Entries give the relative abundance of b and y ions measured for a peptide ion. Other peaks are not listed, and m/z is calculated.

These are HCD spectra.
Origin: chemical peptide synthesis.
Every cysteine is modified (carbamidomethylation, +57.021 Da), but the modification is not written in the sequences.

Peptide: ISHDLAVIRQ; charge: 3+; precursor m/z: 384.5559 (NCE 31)
201.123/9 b_2;227.108/10 b_4++;303.178/11 y_2
338.182/13 b_3;416.262/51 y_3;453.209/55 b_4
476.272/31 y_8++;515.330/100 y_4;519.788/32 y_9++
566.293/18 b_5;586.367/63 y_5;637.330/13 b_6
699.451/30 y_6;814.478/71 y_7

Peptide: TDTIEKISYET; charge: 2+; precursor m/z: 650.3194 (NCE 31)
120.066/64 y_1;217.082/100 b_2;249.108/11 y_2
318.130/47 b_3;431.214/10 b_4;560.256/13 b_5
688.351/7 b_6;740.383/23 y_6;801.435/21 b_7
869.425/41 y_7;888.467/26 b_8;982.509/15 y_8
1051.531/6 b_9;1083.557/16 y_9

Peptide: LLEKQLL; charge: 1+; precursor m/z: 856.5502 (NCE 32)
132.102/6 y_1;227.175/47 b_2;356.218/32 b_3
373.245/8 y_3;484.313/22 b_4;501.340/47 y_4
612.372/100 b_5;630.382/12 y_5;725.456/49 b_6
743.466/4 y_6

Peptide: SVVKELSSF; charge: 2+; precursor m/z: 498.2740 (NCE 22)
166.086/41 y_1;187.108/45 b_2;253.118/27 y_2
286.176/6 b_3;340.150/10 y_3;405.224/6 y_7++
415.735/2 b_8++;454.758/2 y_8++;543.314/3 b_5
582.277/2 y_5;656.398/18 b_6;710.372/20 y_6
743.430/22 b_7;809.440/100 y_7;830.462/28 b_8

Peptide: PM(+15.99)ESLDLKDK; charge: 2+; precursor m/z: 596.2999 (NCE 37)
147.113/61 y_1;245.095/90 b_2;262.140/100 y_2
374.138/32 b_3;390.235/45 y_3;461.170/16 b_4
503.319/53 y_4;523.247/7 b_9++;547.774/6 y_9++
618.346/19 y_5;689.281/34 b_6;731.430/16 y_6
818.462/41 y_7;947.504/43 y_8;1094.540/15 y_9

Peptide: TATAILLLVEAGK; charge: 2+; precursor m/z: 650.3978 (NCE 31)
173.092/100 b_2;274.140/25 b_3;345.177/31 b_4
458.261/37 b_5;571.345/24 b_6;616.366/64 y_6
684.429/8 b_7;729.451/86 y_7;842.535/97 y_8
955.619/58 y_9;1026.656/39 y_10;1127.703/51 y_11

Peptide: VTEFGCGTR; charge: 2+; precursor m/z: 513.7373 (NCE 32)
175.119/6 y_1;201.123/25 b_2;247.113/2 y_4++
275.624/2 y_5++;276.167/3 y_2;330.166/4 b_3
333.188/15 y_3;349.158/5 y_6++;464.203/2 y_8++
493.219/12 y_4;550.240/64 y_5;697.309/98 y_6
826.351/100 y_7;927.399/47 y_8

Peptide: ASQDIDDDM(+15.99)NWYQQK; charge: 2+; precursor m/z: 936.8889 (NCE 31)
147.113/23 y_1;159.076/16 b_2;275.171/35 y_2
287.135/10 b_3;402.162/100 b_4;403.230/36 y_3
515.246/14 b_5;566.293/85 y_4;630.273/2 b_6
752.373/33 y_5;866.416/22 y_6;1013.451/12 y_7
1128.478/16 y_8;1243.505/18 y_9;1358.532/44 y_10
1471.616/9 y_11;1586.643/4 y_12

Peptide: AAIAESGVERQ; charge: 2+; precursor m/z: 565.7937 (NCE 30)
143.081/12 b_2;256.166/40 b_3;327.203/13 b_4
402.696/3 y_7++;438.215/3 y_8++;456.245/4 b_5
494.757/10 y_9++;531.289/6 y_4;588.310/29 y_5
675.342/66 y_6;804.385/67 y_7;875.422/100 y_8
988.506/13 y_9